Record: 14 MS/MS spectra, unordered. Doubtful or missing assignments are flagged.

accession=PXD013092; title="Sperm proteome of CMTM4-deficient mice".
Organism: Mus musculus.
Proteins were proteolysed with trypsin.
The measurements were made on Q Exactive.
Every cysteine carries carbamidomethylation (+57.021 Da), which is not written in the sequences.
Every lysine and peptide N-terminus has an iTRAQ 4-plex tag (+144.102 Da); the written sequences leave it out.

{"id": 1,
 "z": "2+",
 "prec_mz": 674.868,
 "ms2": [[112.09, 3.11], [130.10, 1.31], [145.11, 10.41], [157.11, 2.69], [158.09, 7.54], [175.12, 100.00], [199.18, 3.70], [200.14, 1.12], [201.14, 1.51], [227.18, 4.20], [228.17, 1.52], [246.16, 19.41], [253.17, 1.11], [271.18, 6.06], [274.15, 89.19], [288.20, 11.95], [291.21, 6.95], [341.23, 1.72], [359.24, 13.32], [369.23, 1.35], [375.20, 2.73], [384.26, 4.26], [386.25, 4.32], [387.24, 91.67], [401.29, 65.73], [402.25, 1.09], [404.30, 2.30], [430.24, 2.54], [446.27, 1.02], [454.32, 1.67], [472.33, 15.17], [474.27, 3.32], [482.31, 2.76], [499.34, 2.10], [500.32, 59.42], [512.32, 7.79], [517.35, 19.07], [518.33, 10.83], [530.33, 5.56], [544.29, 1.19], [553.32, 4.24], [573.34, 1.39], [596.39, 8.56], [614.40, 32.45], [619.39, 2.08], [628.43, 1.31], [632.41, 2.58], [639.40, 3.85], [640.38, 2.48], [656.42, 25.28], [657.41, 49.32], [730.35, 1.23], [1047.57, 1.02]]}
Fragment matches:
291.21: y1 +K
404.30: y2 +I
619.39: y4 +SQ
430.24: b3 +VGE
544.29: b4 +N
730.35: b6 +AD
402.25: a3
145.11: whole tag
Proposed peptides: {"VGENADSQIK": "80%", "CWETLRALR": "5%"}
Neutral mass: 1347.721 Da

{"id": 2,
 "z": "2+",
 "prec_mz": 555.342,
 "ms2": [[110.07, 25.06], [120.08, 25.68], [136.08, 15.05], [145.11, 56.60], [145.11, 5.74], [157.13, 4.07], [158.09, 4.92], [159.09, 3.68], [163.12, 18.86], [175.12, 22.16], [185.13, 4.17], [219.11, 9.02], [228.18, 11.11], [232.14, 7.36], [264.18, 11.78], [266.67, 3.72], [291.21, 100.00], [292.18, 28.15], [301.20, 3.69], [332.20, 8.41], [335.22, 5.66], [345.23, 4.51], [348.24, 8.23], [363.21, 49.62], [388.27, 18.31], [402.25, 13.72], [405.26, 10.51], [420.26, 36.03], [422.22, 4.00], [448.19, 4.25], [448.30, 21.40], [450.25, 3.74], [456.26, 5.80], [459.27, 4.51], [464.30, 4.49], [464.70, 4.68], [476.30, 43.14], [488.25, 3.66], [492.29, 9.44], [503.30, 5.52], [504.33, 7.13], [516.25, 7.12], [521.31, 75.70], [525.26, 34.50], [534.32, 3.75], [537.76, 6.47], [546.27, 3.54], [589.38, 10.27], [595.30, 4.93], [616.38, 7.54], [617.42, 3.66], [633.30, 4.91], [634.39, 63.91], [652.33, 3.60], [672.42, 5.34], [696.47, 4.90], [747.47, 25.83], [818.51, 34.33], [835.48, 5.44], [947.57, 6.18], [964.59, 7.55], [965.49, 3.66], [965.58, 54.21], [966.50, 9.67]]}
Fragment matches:
291.21: y1 +K
420.26: y2 +E
521.31: y3 +T
634.39: y4 +L
747.47: y5 +I
818.51: y6 +A
292.18: b1 +F
363.21: b2 +A
476.30: b3 +I
589.38: b4 +L
402.25: y2-H2O
503.30: y3-H2O
616.38: y4-H2O
672.42: b5-H2O
264.18: a1
335.22: a2
448.30: a3
157.13: int AI-CO
185.13: int AI
120.08: imm F
145.11: whole tag
Proposed peptides: {"FAILTEK": "99%"}
Modifications: only the fixed ones; Monoisotopic mass: 1108.6736 Da; Intensity explained: 61%; Bonds covered: 6 of 6; Species: Mus musculus; Neutral mass: 1108.669 Da

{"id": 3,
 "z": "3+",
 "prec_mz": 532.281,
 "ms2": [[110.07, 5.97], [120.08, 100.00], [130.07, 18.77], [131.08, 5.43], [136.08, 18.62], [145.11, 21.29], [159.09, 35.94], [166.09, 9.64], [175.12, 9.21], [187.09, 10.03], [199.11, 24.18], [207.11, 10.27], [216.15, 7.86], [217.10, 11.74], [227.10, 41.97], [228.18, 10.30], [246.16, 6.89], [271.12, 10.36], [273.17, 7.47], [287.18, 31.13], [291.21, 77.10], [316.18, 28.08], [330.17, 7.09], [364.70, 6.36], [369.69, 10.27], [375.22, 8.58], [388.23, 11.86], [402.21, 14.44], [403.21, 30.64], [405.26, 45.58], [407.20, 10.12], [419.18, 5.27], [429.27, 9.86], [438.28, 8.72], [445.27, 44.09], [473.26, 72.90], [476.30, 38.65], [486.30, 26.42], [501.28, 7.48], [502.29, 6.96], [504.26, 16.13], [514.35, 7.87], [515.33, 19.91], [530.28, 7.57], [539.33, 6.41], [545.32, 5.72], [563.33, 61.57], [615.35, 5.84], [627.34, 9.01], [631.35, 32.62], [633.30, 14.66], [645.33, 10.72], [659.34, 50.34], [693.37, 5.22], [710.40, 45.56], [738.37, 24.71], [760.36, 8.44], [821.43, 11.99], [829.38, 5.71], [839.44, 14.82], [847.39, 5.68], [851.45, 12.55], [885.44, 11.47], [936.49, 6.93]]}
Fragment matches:
291.21: y1 +K
405.26: y2 +N
476.30: y3 +A
563.33: y4 +S
710.40: y5 +F
839.44: y6 +E
936.49: y7 +P
216.15: b1 +A
287.18: b2 +A
473.26: b3 +W
659.34: b4 +W
885.44: b6 +PE
388.23: y2-NH3
545.32: y4-H2O
693.37: y5-NH3
821.43: y6-H2O
445.27: a3
631.35: a4
199.11: int PE-CO
227.10: int PE
120.08: imm F
159.09: imm W
145.11: whole tag
Proposed peptides: {"AAWWPEFSANK": "99%"}
Modifications: only the fixed ones; Monoisotopic mass: 1593.8183 Da; Intensity explained: 63%; Bonds covered: 10 of 10; Species: Mus musculus; Neutral mass: 1593.821 Da

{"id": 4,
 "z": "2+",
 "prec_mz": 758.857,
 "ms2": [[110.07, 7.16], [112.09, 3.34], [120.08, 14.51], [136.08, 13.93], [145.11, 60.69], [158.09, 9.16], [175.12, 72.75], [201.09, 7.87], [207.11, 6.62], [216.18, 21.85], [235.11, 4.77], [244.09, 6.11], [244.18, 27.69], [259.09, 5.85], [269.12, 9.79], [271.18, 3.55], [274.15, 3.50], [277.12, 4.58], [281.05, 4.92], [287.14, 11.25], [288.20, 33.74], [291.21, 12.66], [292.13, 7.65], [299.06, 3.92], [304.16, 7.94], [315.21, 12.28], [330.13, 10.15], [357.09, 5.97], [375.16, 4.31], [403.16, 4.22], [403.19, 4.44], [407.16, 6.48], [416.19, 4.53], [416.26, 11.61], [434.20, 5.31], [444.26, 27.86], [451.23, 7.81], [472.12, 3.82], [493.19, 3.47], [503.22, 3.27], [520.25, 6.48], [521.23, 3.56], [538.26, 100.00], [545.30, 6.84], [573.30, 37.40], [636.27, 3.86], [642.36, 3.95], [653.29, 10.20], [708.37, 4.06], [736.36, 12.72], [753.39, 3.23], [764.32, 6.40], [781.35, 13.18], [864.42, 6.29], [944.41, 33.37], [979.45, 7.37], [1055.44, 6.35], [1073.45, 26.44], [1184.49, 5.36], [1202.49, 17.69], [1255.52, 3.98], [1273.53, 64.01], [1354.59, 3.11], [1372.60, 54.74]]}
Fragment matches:
175.12: y1 +R
304.16: y2 +E
451.23: y3 +F
538.26: y4 +S
653.29: y5 +D
781.35: y6 +Q
944.41: y7 +Y
1073.45: y8 +E
1202.49: y9 +E
1273.53: y10 +A
244.18: b1 +V
315.21: b2 +A
444.26: b3 +E
573.30: b4 +E
736.36: b5 +Y
864.42: b6 +Q
979.45: b7 +D
158.09: y1-NH3
287.14: y2-NH3
434.20: y3-NH3
520.25: y4-H2O
521.23: y4-NH3
636.27: y5-NH3
764.32: y6-NH3
1055.44: y8-H2O
1184.49: y9-H2O
1255.52: y10-H2O
216.18: a1
416.26: a3
545.30: a4
708.37: a5
201.09: int AE
207.11: int SF-CO
235.11: int SF
244.09: int QD
259.09: int EE
277.12: int FE
292.13: int YQ
330.13: int AEE
407.16: int YQD
493.19: int AEEY
112.09: imm R-NH3
120.08: imm F
136.08: imm Y
145.11: whole tag
Proposed peptides: {"VAEEYQDSFER": "99%"}
Modifications: only the fixed ones; Monoisotopic mass: 1515.6963 Da; Intensity explained: 81%; Bonds covered: 10 of 10; Species: Mus musculus; Neutral mass: 1515.699 Da

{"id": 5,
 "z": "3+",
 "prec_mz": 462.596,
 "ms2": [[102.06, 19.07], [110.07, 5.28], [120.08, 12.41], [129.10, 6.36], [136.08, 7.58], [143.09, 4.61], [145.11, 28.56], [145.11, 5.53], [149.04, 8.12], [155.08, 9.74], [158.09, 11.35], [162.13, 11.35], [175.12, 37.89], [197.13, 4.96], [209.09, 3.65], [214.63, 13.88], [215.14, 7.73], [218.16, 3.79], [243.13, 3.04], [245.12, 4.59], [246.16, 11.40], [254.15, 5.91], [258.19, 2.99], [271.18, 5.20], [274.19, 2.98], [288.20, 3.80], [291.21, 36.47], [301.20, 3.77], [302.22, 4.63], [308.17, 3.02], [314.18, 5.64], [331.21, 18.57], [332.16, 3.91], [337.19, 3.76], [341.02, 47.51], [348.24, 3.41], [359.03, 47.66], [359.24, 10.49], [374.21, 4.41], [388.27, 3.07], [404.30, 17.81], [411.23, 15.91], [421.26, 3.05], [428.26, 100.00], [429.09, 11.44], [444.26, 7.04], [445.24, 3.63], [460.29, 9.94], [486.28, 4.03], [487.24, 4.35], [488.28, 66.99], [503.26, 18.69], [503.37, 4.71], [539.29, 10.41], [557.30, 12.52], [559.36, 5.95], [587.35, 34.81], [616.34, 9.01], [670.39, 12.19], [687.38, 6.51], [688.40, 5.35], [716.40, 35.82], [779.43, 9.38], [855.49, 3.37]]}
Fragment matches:
175.12: y1 +R
274.19: y2 +V
331.21: y3 +G
428.26: y4 +P
214.63: y4²⁺
557.30: y5 +E
670.39: y6 +I
246.16: b1 +T
359.24: b2 +L
488.28: b3 +E
587.35: b4 +V
716.40: b5 +E
158.09: y1-NH3
314.18: y3-NH3
411.23: y4-NH3
539.29: y5-H2O
218.16: a1
460.29: a3
559.36: a4
688.40: a5
155.08: int PG
215.14: int LE-CO
243.13: int LE
254.15: int PGV
102.06: imm E
145.11: whole tag
Proposed peptides: {"TLEVEIEPGVR": "99%"}
Modifications: only the fixed ones; Monoisotopic mass: 1384.7684 Da; Intensity explained: 59%; Bonds covered: 10 of 10; Species: Mus musculus; Neutral mass: 1384.766 Da

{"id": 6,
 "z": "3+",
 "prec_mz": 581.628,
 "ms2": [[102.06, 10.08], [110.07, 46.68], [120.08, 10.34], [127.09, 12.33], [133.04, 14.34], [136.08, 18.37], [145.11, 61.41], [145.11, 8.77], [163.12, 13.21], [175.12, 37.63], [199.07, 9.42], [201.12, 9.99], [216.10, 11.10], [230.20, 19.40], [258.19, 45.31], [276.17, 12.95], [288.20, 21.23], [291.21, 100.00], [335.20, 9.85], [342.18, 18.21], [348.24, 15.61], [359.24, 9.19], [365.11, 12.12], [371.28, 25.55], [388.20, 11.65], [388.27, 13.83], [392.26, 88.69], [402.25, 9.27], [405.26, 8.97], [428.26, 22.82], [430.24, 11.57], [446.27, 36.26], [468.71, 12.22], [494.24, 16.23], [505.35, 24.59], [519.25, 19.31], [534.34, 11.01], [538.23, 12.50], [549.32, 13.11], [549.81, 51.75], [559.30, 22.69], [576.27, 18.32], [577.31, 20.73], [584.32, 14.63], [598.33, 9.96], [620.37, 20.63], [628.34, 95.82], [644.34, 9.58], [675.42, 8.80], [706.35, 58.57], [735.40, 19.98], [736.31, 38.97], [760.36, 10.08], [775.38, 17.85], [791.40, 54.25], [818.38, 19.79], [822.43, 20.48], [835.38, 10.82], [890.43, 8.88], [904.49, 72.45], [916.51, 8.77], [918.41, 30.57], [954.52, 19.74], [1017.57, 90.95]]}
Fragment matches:
291.21: y1 +K
392.26: y2 +T
505.35: y3 +I
620.37: y4 +D
735.40: y5 +D
822.43: y6 +S
258.19: b1 +L
359.24: b2 +T
446.27: b3 +S
577.31: b4 +M
706.35: b5 +E
428.26: b3-H2O
559.30: b4-H2O
775.38: b6-H2O
230.20: a1
549.32: a4
102.06: imm E
145.11: whole tag
Proposed peptides: {"LTSMESQSDDITK": "99%"}
Modifications: only the fixed ones; Monoisotopic mass: 1741.8648 Da; Intensity explained: 38%; Bonds covered: 11 of 12; Species: Mus musculus; Neutral mass: 1741.862 Da

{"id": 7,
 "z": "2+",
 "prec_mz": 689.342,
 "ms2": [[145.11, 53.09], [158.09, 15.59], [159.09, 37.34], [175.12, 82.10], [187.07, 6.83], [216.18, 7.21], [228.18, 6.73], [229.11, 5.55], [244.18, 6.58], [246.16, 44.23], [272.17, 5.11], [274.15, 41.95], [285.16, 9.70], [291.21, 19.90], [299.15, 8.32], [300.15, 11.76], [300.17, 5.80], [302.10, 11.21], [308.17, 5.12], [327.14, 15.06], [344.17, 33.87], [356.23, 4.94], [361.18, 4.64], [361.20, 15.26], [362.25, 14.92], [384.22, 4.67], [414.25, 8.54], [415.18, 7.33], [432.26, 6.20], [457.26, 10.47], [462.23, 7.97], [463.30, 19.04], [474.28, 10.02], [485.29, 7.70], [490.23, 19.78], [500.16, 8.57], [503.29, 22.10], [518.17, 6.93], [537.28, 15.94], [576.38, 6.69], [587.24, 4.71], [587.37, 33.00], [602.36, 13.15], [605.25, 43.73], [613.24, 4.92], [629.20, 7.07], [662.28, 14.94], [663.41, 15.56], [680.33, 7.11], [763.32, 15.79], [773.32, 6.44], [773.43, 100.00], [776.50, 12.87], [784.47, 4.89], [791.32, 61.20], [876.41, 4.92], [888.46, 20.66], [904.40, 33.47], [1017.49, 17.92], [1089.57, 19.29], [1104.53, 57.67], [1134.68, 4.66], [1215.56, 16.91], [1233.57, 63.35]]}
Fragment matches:
175.12: y1 +R
361.20: y2 +W
474.28: y3 +L
587.37: y4 +L
773.43: y6 +GE
888.46: y7 +D
1104.53: y9 +SE
274.15: b1 +E
490.23: b3 +SE
605.25: b4 +D
662.28: b5 +G
791.32: b6 +E
904.40: b7 +L
158.09: y1-NH3
344.17: y2-NH3
457.26: y3-NH3
587.24: b4-H2O
246.16: a1
462.23: a3
763.32: a6
876.41: a7
680.33: prec-H2O²⁺
187.07: int GE
272.17: int LW-CO
300.15: int GEL
300.17: int LW
302.10: int EDG
415.18: int DGEL
159.09: imm W
145.11: whole tag
Proposed peptides: {"ESEDGELLWR": "99%"}
Modifications: only the fixed ones; Monoisotopic mass: 1376.6694 Da; Intensity explained: 67%; Bonds covered: 8 of 9; Species: Mus musculus; Neutral mass: 1376.669 Da

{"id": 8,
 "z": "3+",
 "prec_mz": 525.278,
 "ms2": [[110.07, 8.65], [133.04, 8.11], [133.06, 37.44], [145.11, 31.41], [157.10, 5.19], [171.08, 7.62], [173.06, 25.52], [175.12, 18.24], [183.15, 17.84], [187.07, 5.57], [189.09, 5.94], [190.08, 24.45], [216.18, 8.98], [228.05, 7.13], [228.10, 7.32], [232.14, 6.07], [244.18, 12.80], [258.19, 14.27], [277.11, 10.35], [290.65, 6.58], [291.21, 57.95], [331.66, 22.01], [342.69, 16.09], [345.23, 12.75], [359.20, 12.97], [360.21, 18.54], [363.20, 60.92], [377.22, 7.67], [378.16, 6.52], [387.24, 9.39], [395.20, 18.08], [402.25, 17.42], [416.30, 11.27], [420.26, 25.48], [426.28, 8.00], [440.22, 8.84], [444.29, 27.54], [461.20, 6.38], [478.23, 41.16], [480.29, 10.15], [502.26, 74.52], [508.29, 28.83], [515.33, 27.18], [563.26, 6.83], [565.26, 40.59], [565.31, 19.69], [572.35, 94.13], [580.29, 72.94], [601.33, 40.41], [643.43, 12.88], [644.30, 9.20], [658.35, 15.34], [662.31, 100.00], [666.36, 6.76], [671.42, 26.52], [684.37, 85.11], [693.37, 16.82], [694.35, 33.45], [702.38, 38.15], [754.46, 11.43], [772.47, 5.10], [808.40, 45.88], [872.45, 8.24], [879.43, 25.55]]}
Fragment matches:
175.12: y1 +R
363.20: y3 +ST
478.23: y4 +D
565.26: y5 +S
662.31: y6 +P
331.66: y6²⁺
872.45: y8 +PI
258.19: b1 +I
387.24: b2 +E
502.26: b3 +D
601.33: b4 +V
702.38: b5 +T
461.20: y4-NH3
644.30: y6-H2O
684.37: b5-H2O
145.11: whole tag
Proposed peptides: {"IEDVTPIPSDSTR": "99%"}
Modifications: only the fixed ones; Monoisotopic mass: 1572.8117 Da; Intensity explained: 40%; Bonds covered: 10 of 12; Species: Mus musculus; Neutral mass: 1572.812 Da

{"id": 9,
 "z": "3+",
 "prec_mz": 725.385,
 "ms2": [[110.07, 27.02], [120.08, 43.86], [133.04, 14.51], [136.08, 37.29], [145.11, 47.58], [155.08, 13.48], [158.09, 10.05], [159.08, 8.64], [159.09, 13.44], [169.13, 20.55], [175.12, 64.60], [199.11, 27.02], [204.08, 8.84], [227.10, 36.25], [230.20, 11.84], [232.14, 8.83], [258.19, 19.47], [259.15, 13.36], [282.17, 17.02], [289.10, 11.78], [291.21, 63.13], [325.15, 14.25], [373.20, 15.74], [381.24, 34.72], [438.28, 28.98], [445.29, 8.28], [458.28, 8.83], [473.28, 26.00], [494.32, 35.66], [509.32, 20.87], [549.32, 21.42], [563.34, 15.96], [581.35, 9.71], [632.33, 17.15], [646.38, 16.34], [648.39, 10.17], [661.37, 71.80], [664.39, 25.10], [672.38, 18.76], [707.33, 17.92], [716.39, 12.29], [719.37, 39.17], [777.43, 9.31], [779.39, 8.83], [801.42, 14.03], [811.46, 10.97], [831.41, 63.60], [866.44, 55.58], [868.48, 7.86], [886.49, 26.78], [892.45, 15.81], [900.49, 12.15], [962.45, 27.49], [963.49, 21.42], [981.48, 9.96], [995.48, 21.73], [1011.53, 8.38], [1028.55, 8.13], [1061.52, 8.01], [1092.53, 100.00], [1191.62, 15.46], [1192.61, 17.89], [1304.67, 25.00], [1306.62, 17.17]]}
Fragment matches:
175.12: y1 +R
632.33: y6
719.37: y7 +S
866.44: y8 +F
995.48: y9 +E
1092.53: y10 +P
282.17: b1 +H
381.24: b2 +V
494.32: b3 +L
581.35: b4 +S
886.49: b7 +TFG
158.09: y1-NH3
563.34: b4-H2O
664.39: b5-H2O
811.46: b6-H2O
868.48: b7-H2O
110.07: imm H
120.08: imm F
145.11: whole tag
Proposed peptides: {"HVLSTFGPVPEFSGATVER": "99%"}
Modifications: only the fixed ones; Monoisotopic mass: 2173.1290 Da; Intensity explained: 41%; Bonds covered: 11 of 18; Species: Mus musculus; Neutral mass: 2173.133 Da

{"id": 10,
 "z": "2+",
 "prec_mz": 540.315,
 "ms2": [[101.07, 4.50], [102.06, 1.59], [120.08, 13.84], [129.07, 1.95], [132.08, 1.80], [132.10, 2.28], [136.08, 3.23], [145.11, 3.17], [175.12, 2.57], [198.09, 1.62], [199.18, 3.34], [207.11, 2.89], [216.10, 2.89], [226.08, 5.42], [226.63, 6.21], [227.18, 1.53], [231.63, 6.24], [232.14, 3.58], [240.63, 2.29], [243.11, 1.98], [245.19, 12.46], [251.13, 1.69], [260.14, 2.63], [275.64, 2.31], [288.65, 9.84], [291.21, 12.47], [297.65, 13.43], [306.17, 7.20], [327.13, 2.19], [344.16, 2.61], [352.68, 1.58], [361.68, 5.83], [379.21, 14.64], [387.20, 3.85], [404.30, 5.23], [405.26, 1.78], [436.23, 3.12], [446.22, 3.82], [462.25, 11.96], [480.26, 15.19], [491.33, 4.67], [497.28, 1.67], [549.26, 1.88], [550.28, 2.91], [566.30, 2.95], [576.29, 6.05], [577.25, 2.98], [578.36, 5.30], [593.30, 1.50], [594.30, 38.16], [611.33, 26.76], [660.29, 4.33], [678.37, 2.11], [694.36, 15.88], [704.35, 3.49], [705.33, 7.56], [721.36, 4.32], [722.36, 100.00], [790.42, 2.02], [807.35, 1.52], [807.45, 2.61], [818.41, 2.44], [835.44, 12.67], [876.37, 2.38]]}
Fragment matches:
132.10: y1 +L
245.19: y2 +I
232.14: b1 +S
379.21: b2 +F
480.26: b3 +T
594.30: b4 +N
722.36: b5 +Q
835.44: b6 +I
227.18: y2-H2O
462.25: b3-H2O
576.29: b4-H2O
704.35: b5-H2O
705.33: b5-NH3
818.41: b6-NH3
566.30: a4
694.36: a5
807.45: a6
198.09: int TN-H2O
216.10: int TN
243.11: int NQ
101.07: imm Q
120.08: imm F
145.11: whole tag
Proposed peptides: {"SFTNQIIL": "99%"}
Modifications: only the fixed ones; Monoisotopic mass: 1078.6144 Da; Intensity explained: 61%; Bonds covered: 7 of 7; Species: Mus musculus; Neutral mass: 1078.615 Da

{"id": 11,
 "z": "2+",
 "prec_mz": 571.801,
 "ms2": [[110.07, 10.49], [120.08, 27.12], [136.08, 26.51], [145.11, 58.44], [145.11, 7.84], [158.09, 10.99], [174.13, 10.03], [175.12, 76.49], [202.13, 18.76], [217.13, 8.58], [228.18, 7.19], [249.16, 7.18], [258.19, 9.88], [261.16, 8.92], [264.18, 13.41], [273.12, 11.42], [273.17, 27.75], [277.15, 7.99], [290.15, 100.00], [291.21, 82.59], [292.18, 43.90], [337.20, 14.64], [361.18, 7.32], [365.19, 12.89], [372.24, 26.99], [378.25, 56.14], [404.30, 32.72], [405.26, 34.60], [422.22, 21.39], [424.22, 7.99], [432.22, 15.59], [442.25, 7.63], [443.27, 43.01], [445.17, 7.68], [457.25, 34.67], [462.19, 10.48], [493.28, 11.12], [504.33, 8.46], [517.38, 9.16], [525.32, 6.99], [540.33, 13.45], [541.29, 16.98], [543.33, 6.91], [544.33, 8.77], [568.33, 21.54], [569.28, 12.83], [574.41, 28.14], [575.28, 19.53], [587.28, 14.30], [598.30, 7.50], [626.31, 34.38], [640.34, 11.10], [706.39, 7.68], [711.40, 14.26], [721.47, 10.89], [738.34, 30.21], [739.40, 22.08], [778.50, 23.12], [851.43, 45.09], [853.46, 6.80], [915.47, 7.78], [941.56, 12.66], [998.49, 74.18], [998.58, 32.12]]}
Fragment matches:
175.12: y1 +R
290.15: y2 +D
462.19: y4 +GD
575.28: y5 +L
738.34: y6 +Y
851.43: y7 +L
292.18: b1 +F
405.26: b2 +L
568.33: b3 +Y
853.46: b6 +LGD
158.09: y1-NH3
273.12: y2-NH3
445.17: y4-NH3
264.18: a1
540.33: a3
120.08: imm F
136.08: imm Y
145.11: whole tag
Proposed peptides: {"FLYLGDDR": "99%"}
Modifications: only the fixed ones; Monoisotopic mass: 1141.5890 Da; Intensity explained: 39%; Bonds covered: 6 of 7; Species: Mus musculus; Neutral mass: 1141.587 Da

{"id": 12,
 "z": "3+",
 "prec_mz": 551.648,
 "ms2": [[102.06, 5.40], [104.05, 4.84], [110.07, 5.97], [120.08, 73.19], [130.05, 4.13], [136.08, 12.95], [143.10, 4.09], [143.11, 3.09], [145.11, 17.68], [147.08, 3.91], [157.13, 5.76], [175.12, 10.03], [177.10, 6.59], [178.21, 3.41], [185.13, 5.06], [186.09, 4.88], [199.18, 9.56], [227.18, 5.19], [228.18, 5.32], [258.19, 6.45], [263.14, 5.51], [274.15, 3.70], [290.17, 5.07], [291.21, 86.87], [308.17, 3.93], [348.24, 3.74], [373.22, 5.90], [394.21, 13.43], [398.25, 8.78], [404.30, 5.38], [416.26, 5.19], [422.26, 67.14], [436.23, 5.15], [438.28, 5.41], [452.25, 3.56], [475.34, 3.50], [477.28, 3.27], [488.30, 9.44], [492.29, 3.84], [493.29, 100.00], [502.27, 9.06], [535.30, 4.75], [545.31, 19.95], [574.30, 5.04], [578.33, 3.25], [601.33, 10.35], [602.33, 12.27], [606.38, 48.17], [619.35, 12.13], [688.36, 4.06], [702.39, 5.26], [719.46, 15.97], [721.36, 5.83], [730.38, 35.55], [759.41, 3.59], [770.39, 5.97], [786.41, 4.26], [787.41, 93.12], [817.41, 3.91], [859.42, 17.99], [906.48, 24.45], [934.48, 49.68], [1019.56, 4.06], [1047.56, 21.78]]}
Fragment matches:
291.21: y1 +K
422.26: y2 +M
493.29: y3 +A
606.38: y4 +I
719.46: y5 +L
258.19: b1 +I
416.26: b3 +GT
545.31: b4 +E
602.33: b5 +G
730.38: b6 +Q
787.41: b7 +G
934.48: b8 +F
1047.56: b9 +L
398.25: b3-H2O
770.39: b7-NH3
702.39: a6
759.41: a7
906.48: a8
1019.56: a9
157.13: int IA-CO
185.13: int IA
186.09: int GQ
199.18: int LI-CO
227.18: int LI
102.06: imm E
104.05: imm M
120.08: imm F
145.11: whole tag
Proposed peptides: {"IGTEGQGFLIAMK": "99%"}
Modifications: only the fixed ones; Monoisotopic mass: 1651.9211 Da; Intensity explained: 77%; Bonds covered: 11 of 12; Species: Mus musculus; Neutral mass: 1651.922 Da

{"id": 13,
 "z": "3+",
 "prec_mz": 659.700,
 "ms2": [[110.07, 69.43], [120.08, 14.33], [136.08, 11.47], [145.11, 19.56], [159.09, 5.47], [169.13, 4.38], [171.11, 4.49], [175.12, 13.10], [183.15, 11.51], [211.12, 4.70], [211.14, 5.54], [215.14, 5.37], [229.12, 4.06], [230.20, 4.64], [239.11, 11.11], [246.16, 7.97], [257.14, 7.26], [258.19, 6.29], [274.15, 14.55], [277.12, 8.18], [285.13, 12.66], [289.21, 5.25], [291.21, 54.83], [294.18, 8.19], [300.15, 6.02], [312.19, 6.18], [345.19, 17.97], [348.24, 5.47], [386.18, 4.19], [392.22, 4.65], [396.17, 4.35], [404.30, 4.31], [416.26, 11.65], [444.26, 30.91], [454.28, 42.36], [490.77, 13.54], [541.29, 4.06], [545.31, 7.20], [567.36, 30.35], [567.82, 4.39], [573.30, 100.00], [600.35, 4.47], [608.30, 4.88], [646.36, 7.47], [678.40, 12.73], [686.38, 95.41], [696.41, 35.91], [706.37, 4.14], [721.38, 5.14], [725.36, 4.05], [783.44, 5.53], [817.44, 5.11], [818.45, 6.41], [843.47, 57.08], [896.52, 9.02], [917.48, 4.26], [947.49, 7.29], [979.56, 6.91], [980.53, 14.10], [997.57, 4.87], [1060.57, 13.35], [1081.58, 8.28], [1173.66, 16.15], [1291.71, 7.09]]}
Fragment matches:
291.21: y1 +K
454.28: y2 +Y
567.36: y3 +L
696.41: y4 +E
843.47: y5 +F
980.53: y6 +H
490.77: y6²⁺
1081.58: y7 +T
541.29: y7²⁺
1291.71: y9 +PL
646.36: y9²⁺
274.15: b1 +E
345.19: b2 +A
444.26: b3 +V
573.30: b4 +E
686.38: b5 +L
783.44: b6 +P
896.52: b7 +L
997.57: b8 +T
567.82: b9²⁺ +H
678.40: y4-H2O
979.56: b8-H2O
246.16: a1
416.26: a3
545.31: a4
171.11: int AV
183.15: int LP-CO
211.12: int TH-CO
211.14: int LP
215.14: int LT
229.12: int VE
239.11: int TH
257.14: int HF-CO
277.12: int FE
285.13: int HF
294.18: int PLT-H2O
300.15: int AVE
312.19: int PLT
386.18: int THF
725.36: int PLTHFE
110.07: imm H
120.08: imm F
136.08: imm Y
145.11: whole tag
Proposed peptides: {"EAVELPLTHFELYK": "99%"}
Modifications: only the fixed ones; Monoisotopic mass: 1976.0862 Da; Intensity explained: 86%; Bonds covered: 13 of 13; Species: Mus musculus; Neutral mass: 1976.078 Da

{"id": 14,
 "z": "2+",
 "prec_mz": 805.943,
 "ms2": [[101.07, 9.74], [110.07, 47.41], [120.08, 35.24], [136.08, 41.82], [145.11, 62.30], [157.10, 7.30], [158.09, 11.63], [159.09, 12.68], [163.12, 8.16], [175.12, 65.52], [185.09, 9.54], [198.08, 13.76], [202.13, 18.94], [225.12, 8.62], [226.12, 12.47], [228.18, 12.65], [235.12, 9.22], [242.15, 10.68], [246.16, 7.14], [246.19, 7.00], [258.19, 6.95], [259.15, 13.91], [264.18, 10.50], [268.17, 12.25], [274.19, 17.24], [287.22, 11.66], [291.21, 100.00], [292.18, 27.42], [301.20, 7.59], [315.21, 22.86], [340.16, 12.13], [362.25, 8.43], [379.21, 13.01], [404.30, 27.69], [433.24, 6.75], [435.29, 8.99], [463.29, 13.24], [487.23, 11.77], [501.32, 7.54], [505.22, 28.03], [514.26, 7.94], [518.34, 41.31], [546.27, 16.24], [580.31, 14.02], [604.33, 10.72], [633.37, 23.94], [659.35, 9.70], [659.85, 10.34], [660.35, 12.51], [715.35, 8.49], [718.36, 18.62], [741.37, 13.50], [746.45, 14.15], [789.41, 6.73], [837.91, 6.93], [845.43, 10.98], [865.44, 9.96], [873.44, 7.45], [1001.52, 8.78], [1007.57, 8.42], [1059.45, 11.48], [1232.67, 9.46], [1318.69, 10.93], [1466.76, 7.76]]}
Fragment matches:
291.21: y1 +K
404.30: y2 +I
518.34: y3 +N
633.37: y4 +D
746.45: y5 +I
1007.57: y7 +NF
1232.67: y9 +PQ
660.35: y10²⁺ +S
292.18: b1 +F
379.21: b2 +S
604.33: b4 +PQ
718.36: b5 +N
274.19: y1-NH3
501.32: y3-NH3
264.18: a1
340.16: int PQN
487.23: int PQNF
101.07: imm Q
120.08: imm F
145.11: whole tag
Proposed peptides: {"FSPQNFIDNIK": "99%"}
Modifications: only the fixed ones; Monoisotopic mass: 1609.8708 Da; Intensity explained: 44%; Bonds covered: 9 of 10; Species: Mus musculus; Neutral mass: 1609.871 Da